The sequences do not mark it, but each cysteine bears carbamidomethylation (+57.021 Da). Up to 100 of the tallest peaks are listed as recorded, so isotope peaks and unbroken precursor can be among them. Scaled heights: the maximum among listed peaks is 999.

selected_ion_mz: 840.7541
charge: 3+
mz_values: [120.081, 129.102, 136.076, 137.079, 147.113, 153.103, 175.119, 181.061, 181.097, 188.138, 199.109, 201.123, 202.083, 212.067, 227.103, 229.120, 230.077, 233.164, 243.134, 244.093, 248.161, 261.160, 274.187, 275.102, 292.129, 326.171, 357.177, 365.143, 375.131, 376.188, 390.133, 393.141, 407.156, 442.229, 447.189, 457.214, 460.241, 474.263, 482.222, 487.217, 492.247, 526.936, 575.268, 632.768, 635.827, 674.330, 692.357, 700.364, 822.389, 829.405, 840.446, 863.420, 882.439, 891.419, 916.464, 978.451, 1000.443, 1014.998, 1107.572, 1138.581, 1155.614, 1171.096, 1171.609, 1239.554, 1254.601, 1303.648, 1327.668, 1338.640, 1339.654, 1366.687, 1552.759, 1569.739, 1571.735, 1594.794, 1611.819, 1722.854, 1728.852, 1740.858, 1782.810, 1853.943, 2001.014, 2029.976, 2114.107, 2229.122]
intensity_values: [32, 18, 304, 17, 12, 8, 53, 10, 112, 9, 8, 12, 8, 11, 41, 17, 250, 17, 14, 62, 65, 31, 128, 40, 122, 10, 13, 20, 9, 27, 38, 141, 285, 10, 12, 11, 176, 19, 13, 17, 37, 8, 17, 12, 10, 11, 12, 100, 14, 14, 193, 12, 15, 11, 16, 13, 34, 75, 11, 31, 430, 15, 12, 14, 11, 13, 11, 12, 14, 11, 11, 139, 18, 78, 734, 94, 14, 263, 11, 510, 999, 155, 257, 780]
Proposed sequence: YQDIFLEPMLN[+0.9840]GLREPEAEVR [confident, 98%]
Precursor error: +1.5 ppm
Share of listed intensity explained: 76%
Cleavages seen: 13 of 20
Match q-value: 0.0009
Peak assignments: 120.081 immonium F, 136.076 immonium Y, 137.079 immonium Y isotope, 175.119 y1, 199.109 internal EP-CO, 201.123 internal DI-CO, 227.103 internal EP, 229.120 internal DI, 233.164 internal IF-CO, 243.134 internal LE, 244.093 internal QD, 261.160 internal IF, 274.187 y2, 275.102 b2-NH3, 292.129 b2, 357.177 internal QDI, 376.188 internal DIF, 390.133 b3-NH3, 407.156 b3, 457.214 internal PMLN[+0.9840], 474.263 y4, 635.827 y11++, 700.364 y6, 829.405 y7, 891.419 b7-H2O, 1014.998 b17-H2O++, 1138.581 y10-NH3, 1155.614 y10, 1366.687 y12-NH3, 1594.794 y14-NH3, 1611.819 y14, 1722.854 y15-H2O, 1740.858 y15, 1853.943 y16, 2001.014 y17, 2114.107 y18, 2229.122 y19

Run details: Organisms in this study: Spodoptera frugiperda and Trichoplusia ni. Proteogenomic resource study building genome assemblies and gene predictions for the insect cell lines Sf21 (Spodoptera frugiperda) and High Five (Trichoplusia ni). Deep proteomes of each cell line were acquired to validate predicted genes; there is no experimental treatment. The sample: strain: High Five; material: cells; extract: tryptic peptides, high pH reversed-phase prefractionated; method: MaxQuant Andromeda peak list, HCD FTMS. Proteins were subjected to digestion with trypsin. Fragment m/z values are singly charged equivalents where a charge could be assigned, and as recorded otherwise.